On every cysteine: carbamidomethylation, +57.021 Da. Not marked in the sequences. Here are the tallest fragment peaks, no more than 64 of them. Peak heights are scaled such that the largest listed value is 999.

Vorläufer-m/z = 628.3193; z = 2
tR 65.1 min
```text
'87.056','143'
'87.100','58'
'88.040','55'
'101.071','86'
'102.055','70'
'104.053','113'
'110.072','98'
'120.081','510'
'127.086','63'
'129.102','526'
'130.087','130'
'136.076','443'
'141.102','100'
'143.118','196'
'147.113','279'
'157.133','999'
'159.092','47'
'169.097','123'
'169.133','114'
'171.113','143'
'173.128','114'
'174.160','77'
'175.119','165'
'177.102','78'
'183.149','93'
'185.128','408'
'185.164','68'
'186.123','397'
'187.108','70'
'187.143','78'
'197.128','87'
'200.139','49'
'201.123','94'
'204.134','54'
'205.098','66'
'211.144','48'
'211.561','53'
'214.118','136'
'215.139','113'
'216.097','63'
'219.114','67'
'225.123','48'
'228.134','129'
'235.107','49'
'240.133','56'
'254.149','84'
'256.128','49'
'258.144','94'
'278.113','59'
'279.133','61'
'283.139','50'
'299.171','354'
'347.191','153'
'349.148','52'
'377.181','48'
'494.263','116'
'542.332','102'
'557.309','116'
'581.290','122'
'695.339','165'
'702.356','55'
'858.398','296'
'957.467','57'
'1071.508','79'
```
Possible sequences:
#1 AINVYNSFAEK	almost certain
Mods: none
Chemical formula: C57H86N14O18
Calculated monoisotopic mass: 1254.6245 Da
Error: -0.3 ppm
Bond coverage: 8 of 10
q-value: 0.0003
Ions assigned:
mz,ion
157.133,a2
129.102,y1-H2O
120.081,imm. F
136.076,imm. Y
185.128,b2
186.123,int NV-CO
299.171,b3
858.398,y7
147.113,y1
695.339,y6
347.191,y3
87.056,imm. N
214.118,int NV
130.087,y1-NH3
228.134,int IN
581.290,y5
494.263,y4
258.144,y2-H2O
1071.508,y9
102.055,imm. E
219.114,int FA
278.113,int YN
957.467,y8
349.148,int NSF
200.139,int IN-CO
235.107,int SF
377.181,int NVY

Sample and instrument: Sample details: organism: human gut metagenome; material: feces. Digestion was done with trypsin. Run on Q Exactive HF.